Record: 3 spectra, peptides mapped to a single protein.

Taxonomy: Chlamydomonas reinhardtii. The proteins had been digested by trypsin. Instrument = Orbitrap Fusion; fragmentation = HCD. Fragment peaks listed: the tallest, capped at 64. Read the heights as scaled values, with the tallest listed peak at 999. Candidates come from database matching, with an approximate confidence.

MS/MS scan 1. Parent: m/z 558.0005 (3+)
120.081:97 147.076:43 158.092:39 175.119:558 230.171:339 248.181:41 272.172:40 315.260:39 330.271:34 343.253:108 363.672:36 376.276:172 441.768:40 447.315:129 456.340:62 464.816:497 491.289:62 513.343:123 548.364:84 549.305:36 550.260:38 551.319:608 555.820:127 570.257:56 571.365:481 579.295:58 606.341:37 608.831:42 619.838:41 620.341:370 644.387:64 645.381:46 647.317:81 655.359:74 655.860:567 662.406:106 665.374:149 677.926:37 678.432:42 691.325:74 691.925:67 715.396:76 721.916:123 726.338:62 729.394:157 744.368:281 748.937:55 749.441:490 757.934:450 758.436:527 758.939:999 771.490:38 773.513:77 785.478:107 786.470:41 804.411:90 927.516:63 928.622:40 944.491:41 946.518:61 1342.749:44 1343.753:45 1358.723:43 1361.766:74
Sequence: (tmt)-LLDK(tmt)PPPYDR
Reliability: almost certain, 99%
Peak annotations: 158.092 = y1-NH3 | 175.119 = y1 | 230.171 = intact tag | 315.260 = a1 | 343.253 = b1 | 456.340 = b2 | 464.816 = b4²⁺ | 513.343 = b5²⁺ | 550.260 = y4 | 551.319 = y7²⁺ | 570.257 = internal-PPPYD | 571.365 = b3 | 608.831 = y8²⁺ | 647.317 = y5 | 665.374 = y9²⁺ | 691.925 = b8²⁺ | 744.368 = y6 | 749.441 = b9²⁺ | 928.622 = b4

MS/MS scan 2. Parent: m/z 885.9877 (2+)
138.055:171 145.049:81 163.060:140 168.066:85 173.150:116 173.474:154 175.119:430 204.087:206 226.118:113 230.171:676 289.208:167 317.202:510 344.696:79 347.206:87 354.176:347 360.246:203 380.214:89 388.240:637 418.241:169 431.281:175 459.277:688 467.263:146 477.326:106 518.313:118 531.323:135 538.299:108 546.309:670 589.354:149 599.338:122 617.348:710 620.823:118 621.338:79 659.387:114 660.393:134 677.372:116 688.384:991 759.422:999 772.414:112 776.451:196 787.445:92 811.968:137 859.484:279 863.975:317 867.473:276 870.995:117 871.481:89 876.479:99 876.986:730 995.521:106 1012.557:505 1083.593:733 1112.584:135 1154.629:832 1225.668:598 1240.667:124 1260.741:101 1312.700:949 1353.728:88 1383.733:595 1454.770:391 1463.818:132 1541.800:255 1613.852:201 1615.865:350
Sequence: (tmt)-SAASAAAQPQQLATAR
Reliability: almost certain, 98%
Peak annotations: 175.119 = y1 | 226.118 = internal-QP | 230.171 = intact tag | 289.208 = a1 | 317.202 = b1 | 347.206 = y3 | 354.176 = internal-QPQ | 360.246 = a2 | 388.240 = b2 | 418.241 = y4 | 431.281 = a3 | 459.277 = b3 | 467.263 = internal-PQQL | 518.313 = a4 | 531.323 = y5 | 538.299 = internal-PQQLA | 546.309 = b4 | 589.354 = a5 | 599.338 = b5-H2O | 617.348 = b5 | 659.387 = y6 | 660.393 = a6 | 688.384 = b6 | 759.422 = b7 | 787.445 = y7 | 867.473 = y8-NH3 | 876.986 = prec-H2O²⁺ | 995.521 = y9-NH3 | 1012.557 = y9 | 1083.593 = y10 | 1112.584 = b10 | 1154.629 = y11 | 1225.668 = y12 | 1312.700 = y13 | 1353.728 = b12 | 1383.733 = y14 | 1454.770 = y15

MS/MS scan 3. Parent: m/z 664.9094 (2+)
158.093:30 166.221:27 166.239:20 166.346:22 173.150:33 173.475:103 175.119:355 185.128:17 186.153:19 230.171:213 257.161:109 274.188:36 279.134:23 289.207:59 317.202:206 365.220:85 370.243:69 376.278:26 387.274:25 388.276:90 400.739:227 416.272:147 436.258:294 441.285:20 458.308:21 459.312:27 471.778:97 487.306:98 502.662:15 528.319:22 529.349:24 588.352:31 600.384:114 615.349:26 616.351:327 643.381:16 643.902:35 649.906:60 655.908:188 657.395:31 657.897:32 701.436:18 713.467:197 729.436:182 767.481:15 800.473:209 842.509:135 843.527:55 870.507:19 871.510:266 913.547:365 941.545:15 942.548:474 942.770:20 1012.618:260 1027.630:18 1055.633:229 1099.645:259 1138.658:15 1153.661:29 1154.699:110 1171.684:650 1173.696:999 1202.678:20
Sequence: (tmt)-SVAEIAAALVR
Reliability: almost certain, 99%
Peak annotations: 158.093 = y1-NH3 | 175.119 = y1 | 185.128 = internal-IA | 230.171 = intact tag | 257.161 = y2-NH3 | 274.188 = y2 | 289.207 = a1 | 317.202 = b1 | 370.243 = y3-NH3 | 387.274 = y3 | 388.276 = a2 | 416.272 = b2 | 441.285 = y4-NH3 | 458.308 = y4 | 459.312 = a3 | 487.306 = b3 | 529.349 = y5 | 600.384 = y6 | 616.351 = b4 | 655.908 = prec-H2O²⁺ | 701.436 = a5 | 713.467 = y7 | 729.436 = b5 | 800.473 = b6 | 842.509 = y8 | 871.510 = b7 | 913.547 = y9 | 942.548 = b8 | 1012.618 = y10 | 1027.630 = a9 | 1055.633 = b9 | 1154.699 = b10

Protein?
Uncharacterized protein (CHLRE_04g215250v5, A0A2K3DTS5).